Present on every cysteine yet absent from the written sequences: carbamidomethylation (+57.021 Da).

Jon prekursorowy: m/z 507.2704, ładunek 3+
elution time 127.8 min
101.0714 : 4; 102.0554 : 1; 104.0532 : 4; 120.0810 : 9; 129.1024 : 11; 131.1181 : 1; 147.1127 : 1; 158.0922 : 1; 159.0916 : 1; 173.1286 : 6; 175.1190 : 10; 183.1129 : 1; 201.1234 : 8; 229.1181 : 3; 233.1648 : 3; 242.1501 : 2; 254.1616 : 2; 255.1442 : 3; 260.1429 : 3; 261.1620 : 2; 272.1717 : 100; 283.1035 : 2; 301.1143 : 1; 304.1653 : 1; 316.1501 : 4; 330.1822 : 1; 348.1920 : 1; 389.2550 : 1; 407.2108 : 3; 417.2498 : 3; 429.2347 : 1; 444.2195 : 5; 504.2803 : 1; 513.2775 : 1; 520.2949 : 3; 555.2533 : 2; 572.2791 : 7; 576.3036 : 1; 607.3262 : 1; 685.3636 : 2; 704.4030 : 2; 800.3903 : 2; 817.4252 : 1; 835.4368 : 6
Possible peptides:
  MKFLSLDLQGDPR (confidence 99%)
PTMs: none; Elemental formula: C67H110N18O20S; Monoisotopic mass: 1518.7864 Da; Precursor error: +1.9 ppm; Share of listed intensity explained: 89%; Bond coverage: 10 of 12; Taxon: Homo sapiens; Stretches of unproven order: M1-K2, G10-D11
Peak identities: y2 = 272.1717, y1 = 175.1190, Imm-F = 120.0810, int. LS = 201.1234, y5 = 572.2791, b7 = 835.4368, int. LS-CO = 173.1286, y4 = 444.2195, Imm-M = 104.0532, int. SLD = 316.1501, Imm-Q = 101.0714, b2 = 260.1429, y2-NH3 = 255.1442, int. LD = 229.1181, int. FL-CO = 233.1648, b3 = 407.2108, b4 = 520.2949, y5-NH3 = 555.2533, int. LQ = 242.1501, int. FL = 261.1620, y6 = 685.3636, y2-H2O = 254.1616, y7 = 800.3903, b5 = 607.3262, int. QGD = 301.1143, y1-NH3 = 158.0922, b5^2 = 304.1653, int. KFL = 389.2550, b7-H2O = 817.4252, int. LSLD = 429.2347, int. LS-H2O = 183.1129, int. FLS = 348.1920, int. FLS-H2O = 330.1822

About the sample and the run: The sample under study is from Homo sapiens. Proteolysis was carried out with trypsin. Fragmentation: HCD.